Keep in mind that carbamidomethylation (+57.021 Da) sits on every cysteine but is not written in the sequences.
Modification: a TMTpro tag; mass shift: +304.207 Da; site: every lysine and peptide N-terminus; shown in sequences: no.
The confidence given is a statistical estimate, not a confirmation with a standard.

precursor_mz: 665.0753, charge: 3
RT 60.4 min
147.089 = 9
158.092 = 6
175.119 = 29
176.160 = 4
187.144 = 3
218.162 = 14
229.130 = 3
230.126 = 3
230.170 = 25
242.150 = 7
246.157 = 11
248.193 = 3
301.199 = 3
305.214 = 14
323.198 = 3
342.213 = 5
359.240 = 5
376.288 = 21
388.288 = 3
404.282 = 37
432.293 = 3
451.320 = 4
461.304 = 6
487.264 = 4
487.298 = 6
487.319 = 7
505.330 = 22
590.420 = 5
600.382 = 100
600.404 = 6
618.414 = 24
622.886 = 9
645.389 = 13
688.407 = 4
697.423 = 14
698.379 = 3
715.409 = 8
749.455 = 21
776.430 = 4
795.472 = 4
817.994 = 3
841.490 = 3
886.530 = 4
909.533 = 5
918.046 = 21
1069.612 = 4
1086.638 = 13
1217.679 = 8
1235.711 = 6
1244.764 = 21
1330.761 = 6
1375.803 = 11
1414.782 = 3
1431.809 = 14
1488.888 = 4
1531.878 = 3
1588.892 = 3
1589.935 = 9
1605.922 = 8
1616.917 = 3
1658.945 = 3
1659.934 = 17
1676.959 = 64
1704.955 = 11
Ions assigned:
- y1-NH3, 158.092
- y1, 175.119
- y2-NH3, 229.130
- internal IQ, 242.150
- y2, 246.157
- cleaved tag, 305.214
- y3-NH3, 342.213
- y3, 359.240
- a1, 376.288
- b1, 404.282
- y4, 487.298
- b2-H2O, 487.319
- b2, 505.330
- a3, 590.420
- y5, 600.382
- b3-H2O, 600.404
- b3, 618.414
- y8++, 622.886
- internal PKD, 645.389
- y9++, 688.407
- b7++, 697.423
- y6-NH3, 698.379
- y6, 715.409
- b4, 749.455
- internal MPKD, 776.430
- y11++, 795.472
- b9++, 817.994
- internal PKDIQ, 886.530
- y8, 1244.764
- y9, 1375.803
- y10, 1488.888
- y11, 1589.935
Shortlist:
1. VTIMPKDIQLAR (confidence 99%)
PTMs: only the fixed ones
Calculated mass: 1992.2051 Da
Measured neutral mass: 1992.204 Da
Order taken from the database: P5-K6

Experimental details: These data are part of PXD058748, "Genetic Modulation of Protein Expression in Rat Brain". The sample material stems from Rattus norvegicus. Sample details: material: whole brain. Digestion was done with trypsin. Spectra from Orbitrap Fusion, fragmentation method HCD.